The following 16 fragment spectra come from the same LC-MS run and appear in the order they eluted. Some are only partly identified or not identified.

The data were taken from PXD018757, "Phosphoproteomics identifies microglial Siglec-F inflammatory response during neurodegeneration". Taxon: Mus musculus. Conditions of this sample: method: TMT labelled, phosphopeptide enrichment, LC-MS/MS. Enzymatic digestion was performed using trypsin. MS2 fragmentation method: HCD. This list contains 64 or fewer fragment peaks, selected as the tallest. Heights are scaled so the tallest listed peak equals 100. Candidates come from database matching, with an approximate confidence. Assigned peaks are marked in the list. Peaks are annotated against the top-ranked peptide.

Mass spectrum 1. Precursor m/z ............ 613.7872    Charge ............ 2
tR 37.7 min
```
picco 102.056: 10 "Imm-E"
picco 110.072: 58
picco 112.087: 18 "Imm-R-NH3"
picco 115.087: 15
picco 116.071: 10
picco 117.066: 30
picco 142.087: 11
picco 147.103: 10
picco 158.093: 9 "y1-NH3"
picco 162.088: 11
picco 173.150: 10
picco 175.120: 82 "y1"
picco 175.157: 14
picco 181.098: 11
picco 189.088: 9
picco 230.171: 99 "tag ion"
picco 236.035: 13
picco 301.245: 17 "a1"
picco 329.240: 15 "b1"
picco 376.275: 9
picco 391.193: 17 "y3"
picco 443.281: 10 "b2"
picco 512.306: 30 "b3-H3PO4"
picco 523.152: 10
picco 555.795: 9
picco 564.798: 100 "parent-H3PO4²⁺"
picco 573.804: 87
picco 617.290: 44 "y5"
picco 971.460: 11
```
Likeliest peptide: [+229.1629]-VNS[+79.9663]PESER 0.99

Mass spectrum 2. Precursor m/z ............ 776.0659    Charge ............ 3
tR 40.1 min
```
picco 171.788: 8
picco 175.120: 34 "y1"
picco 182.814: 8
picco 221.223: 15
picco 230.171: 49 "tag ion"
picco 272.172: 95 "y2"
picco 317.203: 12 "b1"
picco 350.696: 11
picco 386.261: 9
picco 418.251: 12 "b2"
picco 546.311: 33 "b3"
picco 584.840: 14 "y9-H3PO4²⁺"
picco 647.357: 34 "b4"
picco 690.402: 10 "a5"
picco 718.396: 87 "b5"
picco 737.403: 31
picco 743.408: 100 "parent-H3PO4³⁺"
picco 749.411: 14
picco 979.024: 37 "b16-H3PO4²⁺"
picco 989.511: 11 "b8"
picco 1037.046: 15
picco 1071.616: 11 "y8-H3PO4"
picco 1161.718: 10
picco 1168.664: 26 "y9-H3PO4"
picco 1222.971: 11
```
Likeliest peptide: [+229.1629]-STQTAPSSAPSTGQK[+229.1629]S[+79.9663]PR 0.90

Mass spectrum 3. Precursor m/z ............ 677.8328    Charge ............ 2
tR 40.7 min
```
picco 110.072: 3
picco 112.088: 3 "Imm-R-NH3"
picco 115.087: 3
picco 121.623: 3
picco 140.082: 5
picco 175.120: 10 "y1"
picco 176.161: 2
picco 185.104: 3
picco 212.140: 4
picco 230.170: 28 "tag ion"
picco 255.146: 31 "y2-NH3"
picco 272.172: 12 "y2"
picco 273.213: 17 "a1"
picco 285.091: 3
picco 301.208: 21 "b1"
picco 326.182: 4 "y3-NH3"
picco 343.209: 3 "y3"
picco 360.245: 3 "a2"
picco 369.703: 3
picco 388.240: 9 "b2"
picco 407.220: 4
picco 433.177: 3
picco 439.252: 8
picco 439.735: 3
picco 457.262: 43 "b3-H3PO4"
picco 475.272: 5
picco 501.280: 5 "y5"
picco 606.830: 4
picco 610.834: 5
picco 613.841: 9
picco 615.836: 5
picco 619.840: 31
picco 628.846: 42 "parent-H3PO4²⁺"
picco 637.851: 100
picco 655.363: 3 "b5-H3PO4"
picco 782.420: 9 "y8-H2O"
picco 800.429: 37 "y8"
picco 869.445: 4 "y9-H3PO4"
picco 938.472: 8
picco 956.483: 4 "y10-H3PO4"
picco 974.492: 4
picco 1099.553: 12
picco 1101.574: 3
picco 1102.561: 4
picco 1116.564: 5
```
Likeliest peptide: [+229.1629]-ASS[+79.9663]PTTGTAPR 0.95

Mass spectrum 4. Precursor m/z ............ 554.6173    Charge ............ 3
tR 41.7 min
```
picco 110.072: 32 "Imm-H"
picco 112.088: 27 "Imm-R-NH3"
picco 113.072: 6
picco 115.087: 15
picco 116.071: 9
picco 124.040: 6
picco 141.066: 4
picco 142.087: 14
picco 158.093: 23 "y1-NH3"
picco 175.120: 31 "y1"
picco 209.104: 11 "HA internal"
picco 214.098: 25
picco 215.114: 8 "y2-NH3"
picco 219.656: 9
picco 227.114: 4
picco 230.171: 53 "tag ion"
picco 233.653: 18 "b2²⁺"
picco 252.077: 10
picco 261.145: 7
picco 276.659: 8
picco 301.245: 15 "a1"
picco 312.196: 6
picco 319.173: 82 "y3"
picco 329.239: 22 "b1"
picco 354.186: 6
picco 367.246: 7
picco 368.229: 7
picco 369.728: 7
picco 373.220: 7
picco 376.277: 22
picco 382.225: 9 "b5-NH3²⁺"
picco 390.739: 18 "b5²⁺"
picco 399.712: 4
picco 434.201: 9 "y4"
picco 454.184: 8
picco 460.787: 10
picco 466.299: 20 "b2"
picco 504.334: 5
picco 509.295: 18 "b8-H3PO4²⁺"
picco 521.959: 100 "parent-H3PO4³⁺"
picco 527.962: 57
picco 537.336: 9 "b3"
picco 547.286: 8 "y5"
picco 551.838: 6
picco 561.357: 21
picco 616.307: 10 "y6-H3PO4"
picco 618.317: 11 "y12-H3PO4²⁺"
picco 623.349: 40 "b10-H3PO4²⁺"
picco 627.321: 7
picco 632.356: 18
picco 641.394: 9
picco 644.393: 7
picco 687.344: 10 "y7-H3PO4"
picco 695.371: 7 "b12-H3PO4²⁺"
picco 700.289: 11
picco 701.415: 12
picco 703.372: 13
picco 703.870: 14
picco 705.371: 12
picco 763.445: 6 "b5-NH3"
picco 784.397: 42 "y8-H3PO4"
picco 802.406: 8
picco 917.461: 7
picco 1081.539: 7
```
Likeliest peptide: [+229.1629]-VHASRPAS[+79.9663]LDSGR 0.99

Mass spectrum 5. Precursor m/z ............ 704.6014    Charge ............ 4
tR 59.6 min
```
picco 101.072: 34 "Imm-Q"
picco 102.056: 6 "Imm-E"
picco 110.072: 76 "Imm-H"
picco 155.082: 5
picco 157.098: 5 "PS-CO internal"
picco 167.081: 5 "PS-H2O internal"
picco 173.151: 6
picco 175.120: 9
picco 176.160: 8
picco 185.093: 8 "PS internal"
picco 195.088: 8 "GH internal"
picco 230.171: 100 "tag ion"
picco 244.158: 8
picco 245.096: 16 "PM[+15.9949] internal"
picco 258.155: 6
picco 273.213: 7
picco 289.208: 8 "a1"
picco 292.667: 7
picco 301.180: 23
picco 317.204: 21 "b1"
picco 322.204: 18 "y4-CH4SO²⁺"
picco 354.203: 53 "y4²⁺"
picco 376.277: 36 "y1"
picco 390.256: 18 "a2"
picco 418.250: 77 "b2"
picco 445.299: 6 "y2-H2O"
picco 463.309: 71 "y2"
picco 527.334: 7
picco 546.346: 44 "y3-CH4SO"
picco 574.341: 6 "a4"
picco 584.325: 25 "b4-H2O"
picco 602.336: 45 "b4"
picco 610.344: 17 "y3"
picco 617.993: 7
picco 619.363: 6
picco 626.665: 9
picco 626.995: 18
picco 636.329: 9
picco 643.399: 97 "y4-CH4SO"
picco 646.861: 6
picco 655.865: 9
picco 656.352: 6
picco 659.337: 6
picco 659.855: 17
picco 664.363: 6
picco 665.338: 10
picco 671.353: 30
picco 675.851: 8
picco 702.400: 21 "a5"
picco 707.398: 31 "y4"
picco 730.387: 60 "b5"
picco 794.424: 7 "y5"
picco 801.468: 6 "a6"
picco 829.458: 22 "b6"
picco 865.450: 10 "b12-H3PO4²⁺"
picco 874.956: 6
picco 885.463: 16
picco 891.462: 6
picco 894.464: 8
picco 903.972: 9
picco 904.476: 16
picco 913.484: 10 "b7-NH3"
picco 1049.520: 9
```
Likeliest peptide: [+229.1629]-STPSQVTS[+79.9663]EEK[+229.1629]DGHSPM[+15.9949]SK[+229.1629] 0.50; alternatively [+229.1629]-STPSQVTSEEK[+229.1629]DGHS[+79.9663]PM[+15.9949]SK[+229.1629] 0.30; alternatively [+229.1629]-STPSQVT[+79.9663]SEEK[+229.1629]DGHSPM[+15.9949]SK[+229.1629] 0.15

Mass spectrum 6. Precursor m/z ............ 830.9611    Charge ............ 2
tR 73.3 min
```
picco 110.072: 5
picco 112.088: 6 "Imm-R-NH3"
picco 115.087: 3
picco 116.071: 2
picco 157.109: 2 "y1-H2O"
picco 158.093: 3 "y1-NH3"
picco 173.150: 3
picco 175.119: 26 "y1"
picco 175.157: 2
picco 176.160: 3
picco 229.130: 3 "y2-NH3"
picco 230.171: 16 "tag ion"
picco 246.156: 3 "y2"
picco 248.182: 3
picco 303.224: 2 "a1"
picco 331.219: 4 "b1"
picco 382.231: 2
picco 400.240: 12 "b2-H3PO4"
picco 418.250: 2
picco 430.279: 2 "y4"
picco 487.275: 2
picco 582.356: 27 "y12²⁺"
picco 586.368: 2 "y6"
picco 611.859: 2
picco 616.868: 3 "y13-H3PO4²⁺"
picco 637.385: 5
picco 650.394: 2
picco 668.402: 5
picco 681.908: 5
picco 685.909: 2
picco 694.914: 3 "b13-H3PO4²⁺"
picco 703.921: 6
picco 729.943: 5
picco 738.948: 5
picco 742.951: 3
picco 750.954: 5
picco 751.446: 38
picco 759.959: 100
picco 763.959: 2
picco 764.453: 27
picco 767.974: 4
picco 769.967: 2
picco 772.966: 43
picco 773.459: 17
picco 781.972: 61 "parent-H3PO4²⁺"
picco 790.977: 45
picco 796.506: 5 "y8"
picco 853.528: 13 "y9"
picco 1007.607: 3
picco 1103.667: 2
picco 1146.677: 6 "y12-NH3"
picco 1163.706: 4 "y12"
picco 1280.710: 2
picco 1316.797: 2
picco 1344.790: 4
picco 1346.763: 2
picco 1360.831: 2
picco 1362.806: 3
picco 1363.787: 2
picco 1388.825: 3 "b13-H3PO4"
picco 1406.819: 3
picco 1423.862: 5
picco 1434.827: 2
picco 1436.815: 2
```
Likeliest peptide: [+229.1629]-TS[+79.9663]PGRGPLGVALAR 0.99

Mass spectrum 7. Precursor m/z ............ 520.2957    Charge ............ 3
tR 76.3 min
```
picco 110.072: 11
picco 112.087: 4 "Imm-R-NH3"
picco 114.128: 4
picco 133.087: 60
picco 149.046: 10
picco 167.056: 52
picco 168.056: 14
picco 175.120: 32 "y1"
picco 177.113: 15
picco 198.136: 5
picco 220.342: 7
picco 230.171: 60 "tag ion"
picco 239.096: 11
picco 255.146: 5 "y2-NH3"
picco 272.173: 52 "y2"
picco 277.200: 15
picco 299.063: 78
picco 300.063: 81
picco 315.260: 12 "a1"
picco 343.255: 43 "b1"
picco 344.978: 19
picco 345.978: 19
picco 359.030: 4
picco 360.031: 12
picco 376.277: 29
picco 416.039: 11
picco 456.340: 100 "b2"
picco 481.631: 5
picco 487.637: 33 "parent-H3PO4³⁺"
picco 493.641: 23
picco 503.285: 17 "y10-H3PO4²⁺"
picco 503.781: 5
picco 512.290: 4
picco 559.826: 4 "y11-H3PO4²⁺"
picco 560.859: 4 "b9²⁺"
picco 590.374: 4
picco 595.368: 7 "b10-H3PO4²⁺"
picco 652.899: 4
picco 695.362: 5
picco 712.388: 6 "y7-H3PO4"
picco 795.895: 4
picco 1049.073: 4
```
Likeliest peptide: [+229.1629]-LLPPVGTGRS[+79.9663]PR 0.98

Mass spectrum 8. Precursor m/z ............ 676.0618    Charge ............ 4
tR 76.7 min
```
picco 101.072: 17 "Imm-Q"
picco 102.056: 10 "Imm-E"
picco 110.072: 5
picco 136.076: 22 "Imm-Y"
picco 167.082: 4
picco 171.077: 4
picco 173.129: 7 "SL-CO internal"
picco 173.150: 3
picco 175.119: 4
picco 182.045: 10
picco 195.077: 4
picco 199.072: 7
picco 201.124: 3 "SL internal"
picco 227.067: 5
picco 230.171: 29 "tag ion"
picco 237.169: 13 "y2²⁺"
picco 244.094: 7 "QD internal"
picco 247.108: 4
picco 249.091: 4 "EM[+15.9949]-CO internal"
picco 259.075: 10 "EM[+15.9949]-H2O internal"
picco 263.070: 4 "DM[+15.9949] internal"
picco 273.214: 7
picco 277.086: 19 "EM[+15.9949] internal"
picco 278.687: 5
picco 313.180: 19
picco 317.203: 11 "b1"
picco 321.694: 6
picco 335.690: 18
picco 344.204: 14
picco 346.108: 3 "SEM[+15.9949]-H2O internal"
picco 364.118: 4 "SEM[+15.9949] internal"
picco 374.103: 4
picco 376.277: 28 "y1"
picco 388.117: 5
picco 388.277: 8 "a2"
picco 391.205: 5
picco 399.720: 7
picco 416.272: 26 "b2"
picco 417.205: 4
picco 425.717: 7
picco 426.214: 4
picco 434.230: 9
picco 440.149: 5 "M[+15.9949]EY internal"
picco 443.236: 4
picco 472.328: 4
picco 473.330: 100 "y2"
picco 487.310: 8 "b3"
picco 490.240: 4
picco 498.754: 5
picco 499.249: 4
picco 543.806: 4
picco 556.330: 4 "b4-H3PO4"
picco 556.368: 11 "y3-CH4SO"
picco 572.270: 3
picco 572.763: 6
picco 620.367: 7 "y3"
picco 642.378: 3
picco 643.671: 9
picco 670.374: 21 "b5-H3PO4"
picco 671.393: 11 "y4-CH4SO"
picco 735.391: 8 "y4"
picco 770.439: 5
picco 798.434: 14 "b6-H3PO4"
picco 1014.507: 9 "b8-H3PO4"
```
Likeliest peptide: [+229.1629]-SVAS[+79.9663]NQSEM[+15.9949]EYSSLQDM[+15.9949]PK[+229.1629] 0.99

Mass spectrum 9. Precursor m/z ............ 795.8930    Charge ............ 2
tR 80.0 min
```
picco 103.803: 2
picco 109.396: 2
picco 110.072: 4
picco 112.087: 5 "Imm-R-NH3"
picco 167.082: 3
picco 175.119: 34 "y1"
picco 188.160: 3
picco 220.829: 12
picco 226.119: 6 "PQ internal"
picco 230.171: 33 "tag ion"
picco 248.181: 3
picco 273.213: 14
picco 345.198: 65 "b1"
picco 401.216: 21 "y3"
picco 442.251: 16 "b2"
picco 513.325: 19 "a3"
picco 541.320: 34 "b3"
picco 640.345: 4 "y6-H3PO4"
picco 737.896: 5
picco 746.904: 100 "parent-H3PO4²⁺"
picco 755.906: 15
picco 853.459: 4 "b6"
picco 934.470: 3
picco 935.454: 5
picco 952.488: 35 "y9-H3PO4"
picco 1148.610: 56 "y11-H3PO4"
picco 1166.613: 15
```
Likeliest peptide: [+229.1629]-DPVPQSGLS[+79.9663]PER 0.99

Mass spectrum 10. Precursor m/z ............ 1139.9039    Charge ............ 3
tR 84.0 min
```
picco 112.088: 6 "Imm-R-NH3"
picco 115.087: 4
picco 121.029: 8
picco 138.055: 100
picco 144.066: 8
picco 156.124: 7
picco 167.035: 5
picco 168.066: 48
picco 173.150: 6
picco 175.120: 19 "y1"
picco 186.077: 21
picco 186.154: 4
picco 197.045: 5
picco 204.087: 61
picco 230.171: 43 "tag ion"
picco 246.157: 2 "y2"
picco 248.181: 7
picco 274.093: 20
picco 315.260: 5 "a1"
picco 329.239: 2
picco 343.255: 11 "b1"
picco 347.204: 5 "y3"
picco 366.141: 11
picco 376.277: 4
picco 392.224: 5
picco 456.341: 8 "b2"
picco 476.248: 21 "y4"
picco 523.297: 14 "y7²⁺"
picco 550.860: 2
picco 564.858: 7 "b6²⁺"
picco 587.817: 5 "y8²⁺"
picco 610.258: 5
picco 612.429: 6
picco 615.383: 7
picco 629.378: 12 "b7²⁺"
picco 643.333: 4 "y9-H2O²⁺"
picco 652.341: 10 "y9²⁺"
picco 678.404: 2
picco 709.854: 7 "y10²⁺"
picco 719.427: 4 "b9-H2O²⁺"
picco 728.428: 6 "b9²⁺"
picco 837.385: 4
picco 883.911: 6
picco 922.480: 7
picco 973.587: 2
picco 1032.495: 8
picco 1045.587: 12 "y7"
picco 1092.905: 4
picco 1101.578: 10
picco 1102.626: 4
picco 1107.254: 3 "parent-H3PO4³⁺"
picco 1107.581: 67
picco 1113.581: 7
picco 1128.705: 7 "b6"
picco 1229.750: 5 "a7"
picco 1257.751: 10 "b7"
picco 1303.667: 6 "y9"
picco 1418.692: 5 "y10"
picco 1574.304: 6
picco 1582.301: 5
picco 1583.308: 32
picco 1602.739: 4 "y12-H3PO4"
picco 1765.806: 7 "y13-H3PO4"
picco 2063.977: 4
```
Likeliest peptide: [+229.1629]-LLK[+229.1629]EGEEPTVYS[+79.9663]DDEEPK[+229.1629]DETAR 0.90

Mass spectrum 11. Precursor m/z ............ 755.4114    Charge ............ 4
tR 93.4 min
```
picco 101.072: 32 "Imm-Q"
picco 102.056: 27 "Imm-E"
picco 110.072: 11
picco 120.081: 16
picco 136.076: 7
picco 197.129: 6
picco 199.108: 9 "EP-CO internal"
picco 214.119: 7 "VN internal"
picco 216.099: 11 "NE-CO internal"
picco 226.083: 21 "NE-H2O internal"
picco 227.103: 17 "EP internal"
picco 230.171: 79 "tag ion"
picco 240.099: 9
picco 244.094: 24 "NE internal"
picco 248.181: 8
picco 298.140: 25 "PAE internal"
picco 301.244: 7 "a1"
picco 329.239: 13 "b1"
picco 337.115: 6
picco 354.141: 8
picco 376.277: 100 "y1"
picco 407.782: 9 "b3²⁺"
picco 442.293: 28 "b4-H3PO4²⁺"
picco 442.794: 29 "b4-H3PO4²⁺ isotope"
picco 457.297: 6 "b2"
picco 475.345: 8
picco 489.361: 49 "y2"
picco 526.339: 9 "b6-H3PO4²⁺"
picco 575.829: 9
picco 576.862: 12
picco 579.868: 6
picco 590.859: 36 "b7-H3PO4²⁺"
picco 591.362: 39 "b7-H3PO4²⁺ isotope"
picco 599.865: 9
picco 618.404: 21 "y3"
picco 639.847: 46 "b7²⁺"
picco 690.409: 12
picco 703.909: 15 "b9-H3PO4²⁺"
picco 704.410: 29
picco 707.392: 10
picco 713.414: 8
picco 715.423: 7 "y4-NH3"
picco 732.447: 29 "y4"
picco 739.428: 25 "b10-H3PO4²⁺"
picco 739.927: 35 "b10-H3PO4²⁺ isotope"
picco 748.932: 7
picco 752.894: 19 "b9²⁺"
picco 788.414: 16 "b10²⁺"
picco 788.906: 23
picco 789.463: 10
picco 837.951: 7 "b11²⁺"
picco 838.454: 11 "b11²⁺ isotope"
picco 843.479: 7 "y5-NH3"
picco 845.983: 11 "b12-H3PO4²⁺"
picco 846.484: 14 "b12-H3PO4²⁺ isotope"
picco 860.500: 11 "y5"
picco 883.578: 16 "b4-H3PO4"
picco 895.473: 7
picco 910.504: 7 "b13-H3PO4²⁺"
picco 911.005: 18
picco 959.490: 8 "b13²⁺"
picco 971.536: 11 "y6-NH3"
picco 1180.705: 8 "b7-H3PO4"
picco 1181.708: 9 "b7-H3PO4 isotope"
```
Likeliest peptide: [+229.1629]-VQK[+229.1629]S[+79.9663]PAEPEAVNEIQQNELK[+229.1629] 0.99

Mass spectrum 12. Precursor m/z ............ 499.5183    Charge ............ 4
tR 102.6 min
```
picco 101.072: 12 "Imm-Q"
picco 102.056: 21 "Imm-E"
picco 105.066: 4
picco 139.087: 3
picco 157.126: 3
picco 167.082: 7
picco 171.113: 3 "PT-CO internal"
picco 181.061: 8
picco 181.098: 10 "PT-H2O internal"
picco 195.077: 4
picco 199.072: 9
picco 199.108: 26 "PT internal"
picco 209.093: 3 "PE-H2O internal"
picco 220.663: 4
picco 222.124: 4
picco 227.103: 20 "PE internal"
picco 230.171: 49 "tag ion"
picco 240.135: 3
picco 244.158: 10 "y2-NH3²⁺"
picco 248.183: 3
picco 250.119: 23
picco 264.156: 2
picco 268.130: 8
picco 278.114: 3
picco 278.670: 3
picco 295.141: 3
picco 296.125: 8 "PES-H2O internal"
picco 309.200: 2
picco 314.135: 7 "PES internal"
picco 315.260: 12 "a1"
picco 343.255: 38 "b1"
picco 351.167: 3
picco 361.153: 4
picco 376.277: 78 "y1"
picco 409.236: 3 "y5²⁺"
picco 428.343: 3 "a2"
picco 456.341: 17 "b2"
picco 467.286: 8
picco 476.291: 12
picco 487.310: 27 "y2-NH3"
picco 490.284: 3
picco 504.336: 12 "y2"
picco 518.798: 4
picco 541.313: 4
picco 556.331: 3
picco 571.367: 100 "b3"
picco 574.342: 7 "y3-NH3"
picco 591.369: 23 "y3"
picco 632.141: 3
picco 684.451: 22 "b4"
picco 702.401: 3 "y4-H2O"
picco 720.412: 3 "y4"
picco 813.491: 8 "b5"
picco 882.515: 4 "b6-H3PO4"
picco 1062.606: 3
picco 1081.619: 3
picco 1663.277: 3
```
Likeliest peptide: [+229.1629]-LIDLES[+79.9663]PTPESQK[+229.1629] 0.85; alternatively [+229.1629]-LIDLESPT[+79.9663]PESQK[+229.1629] 0.15

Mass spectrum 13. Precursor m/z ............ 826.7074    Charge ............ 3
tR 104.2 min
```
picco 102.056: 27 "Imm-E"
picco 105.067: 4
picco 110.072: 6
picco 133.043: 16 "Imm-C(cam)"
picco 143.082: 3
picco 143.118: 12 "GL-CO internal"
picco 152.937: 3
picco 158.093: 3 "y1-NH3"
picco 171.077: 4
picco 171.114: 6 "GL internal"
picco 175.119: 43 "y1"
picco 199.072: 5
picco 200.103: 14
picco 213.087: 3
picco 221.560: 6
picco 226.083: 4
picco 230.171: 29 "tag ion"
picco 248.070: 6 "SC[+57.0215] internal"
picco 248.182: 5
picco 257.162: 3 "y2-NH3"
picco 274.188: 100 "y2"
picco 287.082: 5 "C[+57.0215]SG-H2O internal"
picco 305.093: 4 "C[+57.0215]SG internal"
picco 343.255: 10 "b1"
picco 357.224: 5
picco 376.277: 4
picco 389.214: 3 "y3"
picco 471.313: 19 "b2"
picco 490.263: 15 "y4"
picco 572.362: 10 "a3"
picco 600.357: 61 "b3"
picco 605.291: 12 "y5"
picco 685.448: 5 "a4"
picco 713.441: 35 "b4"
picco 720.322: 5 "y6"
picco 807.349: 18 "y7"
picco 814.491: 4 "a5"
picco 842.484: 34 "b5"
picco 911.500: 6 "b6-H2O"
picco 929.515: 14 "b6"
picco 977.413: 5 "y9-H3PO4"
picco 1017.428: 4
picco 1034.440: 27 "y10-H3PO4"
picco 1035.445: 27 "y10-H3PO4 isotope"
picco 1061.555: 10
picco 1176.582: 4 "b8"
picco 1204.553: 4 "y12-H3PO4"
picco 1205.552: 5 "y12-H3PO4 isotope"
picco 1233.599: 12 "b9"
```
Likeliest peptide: [+229.1629]-LQELESC[+57.0215]SGLGS[+79.9663]TSDDTDVR 0.50; alternatively [+229.1629]-LQELESC[+57.0215]SGLGST[+79.9663]SDDTDVR 0.45

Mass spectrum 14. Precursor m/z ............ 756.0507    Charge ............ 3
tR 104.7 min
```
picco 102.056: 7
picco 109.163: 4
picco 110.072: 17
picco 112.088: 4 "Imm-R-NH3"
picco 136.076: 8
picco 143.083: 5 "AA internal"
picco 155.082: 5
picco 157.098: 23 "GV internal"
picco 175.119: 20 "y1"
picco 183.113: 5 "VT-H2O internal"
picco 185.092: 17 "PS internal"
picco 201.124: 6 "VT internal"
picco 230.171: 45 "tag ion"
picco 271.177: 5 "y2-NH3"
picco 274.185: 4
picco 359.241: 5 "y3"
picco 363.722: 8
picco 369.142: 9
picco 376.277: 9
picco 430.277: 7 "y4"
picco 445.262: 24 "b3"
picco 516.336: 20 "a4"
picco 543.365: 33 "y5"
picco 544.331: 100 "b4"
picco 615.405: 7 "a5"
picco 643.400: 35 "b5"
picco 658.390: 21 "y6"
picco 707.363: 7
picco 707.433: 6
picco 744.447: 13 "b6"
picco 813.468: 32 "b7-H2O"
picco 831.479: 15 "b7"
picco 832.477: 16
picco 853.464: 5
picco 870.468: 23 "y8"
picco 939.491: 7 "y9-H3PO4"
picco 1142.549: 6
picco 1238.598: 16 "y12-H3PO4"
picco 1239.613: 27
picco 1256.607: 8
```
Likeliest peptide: [+229.1629]-GTGVVTSVPSDS[+79.9663]PDDLAALR 0.95

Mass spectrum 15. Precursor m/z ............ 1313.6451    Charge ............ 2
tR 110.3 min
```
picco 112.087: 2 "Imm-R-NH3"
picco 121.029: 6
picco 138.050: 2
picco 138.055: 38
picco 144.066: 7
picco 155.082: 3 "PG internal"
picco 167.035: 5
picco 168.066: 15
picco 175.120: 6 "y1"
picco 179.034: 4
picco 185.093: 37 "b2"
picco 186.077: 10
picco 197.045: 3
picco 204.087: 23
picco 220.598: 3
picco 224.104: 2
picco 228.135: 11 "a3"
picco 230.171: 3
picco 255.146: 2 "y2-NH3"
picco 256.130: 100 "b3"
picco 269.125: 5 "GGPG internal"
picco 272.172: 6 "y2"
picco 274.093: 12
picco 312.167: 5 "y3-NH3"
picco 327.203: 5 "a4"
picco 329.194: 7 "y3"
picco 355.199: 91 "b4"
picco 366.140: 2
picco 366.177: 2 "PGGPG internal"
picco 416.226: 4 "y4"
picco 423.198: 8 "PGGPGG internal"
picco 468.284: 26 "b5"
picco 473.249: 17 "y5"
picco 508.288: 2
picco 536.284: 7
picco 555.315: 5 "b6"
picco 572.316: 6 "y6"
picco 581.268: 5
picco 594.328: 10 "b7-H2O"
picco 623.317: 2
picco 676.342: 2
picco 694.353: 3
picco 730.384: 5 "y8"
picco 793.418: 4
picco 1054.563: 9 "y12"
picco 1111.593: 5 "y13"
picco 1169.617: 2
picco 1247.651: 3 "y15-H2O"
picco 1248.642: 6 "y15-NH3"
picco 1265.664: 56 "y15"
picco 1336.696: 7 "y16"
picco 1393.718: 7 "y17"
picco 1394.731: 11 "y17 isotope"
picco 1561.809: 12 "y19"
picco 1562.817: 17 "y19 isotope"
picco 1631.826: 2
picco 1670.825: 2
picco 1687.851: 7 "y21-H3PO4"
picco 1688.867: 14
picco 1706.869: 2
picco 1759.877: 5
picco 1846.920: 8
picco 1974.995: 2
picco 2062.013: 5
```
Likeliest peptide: [+42.0106]-AAAVLSGASAGS[+79.9663]PAGAPGGPGGLSAVGSGPR 0.80; alternatively [+42.0106]-AAAVLSGAS[+79.9663]AGSPAGAPGGPGGLSAVGSGPR 0.15

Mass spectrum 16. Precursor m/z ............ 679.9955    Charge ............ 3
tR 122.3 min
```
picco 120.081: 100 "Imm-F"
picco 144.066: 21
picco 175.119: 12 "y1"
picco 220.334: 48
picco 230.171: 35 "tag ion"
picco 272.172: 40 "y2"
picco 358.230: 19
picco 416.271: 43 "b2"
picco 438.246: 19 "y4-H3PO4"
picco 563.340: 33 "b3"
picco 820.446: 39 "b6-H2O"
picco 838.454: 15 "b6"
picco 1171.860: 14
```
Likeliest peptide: [+229.1629]-SVFTSSLFQM[+15.9949]EPS[+79.9663]PR 0.90